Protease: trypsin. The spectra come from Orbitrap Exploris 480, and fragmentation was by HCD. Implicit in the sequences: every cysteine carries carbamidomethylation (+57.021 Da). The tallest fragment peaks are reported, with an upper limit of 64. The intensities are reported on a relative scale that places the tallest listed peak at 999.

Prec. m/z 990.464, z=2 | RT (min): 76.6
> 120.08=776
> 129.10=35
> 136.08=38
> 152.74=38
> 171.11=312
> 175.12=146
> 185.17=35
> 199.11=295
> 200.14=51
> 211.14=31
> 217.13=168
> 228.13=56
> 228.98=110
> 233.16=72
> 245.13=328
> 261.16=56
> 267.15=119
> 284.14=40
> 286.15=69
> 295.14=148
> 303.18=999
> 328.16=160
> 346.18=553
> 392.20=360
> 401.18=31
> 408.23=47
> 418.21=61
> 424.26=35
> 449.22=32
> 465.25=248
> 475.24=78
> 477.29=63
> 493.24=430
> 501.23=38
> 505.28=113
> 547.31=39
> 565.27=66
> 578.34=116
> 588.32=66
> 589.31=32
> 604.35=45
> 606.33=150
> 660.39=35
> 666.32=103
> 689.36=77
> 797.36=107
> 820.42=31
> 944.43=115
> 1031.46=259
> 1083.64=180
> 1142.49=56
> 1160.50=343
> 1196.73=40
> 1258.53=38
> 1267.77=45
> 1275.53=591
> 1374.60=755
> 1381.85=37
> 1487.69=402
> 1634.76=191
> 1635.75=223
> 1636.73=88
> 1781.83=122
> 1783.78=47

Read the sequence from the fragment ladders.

The precursor at m/z 990.464, charge 2+, has a neutral mass of 1978.913 Da.

We read the y series from the C-terminus, starting from water plus a proton (19.018):
y1 175.12: +156.10 = R
y2 303.18: +128.06 = Q
y3 418.21: +115.03 = D
y4 565.27: +147.06 = F
y5 666.32: +101.05 = T
y6 797.36: +131.04 = M
y7 944.43: +147.07 = F
y8 1031.46: +87.03 = S
y9 1160.50: +129.04 = E
y10 1275.53: +115.03 = D
y11 1374.60: +99.07 = V
y12 1487.69: +113.09 = L/I
y13 1634.76: +147.07 = F
y14 1781.83: +147.07 = F
Step from the last y ion to MH+: 198.09 = a gap, perhaps P + T

The b ions, taken from the N-terminus, build up from a proton (1.007):
b2 199.11: +198.10 = a gap, perhaps P + T
b3 346.18: +147.07 = F
b4 493.24: +147.06 = F
b5 606.33: +113.09 = L/I
b7 820.42: +214.09 = a gap, perhaps D + V

From these steps alone: <gap 198.10>FFLVDESFMTFDQR. L = Leu or Ile.

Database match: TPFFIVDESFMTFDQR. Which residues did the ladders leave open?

198.10: TP, 198.100 by calculation
Whole peptide: calculated 1978.913 Da, measured 1978.913.

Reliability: confident, 99%
Annotation:
- imm(F), 120.08
- a2, 171.11
- y1, 175.12
- b2, 199.11
- int PF-28, 217.13
- int FI-28, 233.16
- int PF, 245.13
- int FI, 261.16
- int FF-28, 267.15
- y2-17, 286.15
- int FF, 295.14
- y2, 303.18
- b3-18, 328.16
- b3, 346.18
- int PFF, 392.20
- y3-17, 401.18
- int FFI, 408.23
- y3, 418.21
- a4, 465.25
- b4-18, 475.24
- b4, 493.24
- int PFFI, 505.28
- y4, 565.27
- a5, 578.34
- b5-18, 588.32
- int PFFIV, 604.35
- b5, 606.33
- y5, 666.32
- y6, 797.36
- b7, 820.42
- y7, 944.43
- y8, 1031.46
- y9-18, 1142.49
- y9, 1160.50
- y10, 1275.53
- y11, 1374.60
- y12, 1487.69
- y13, 1634.76
- y13 13C, 1635.75
- y14, 1781.83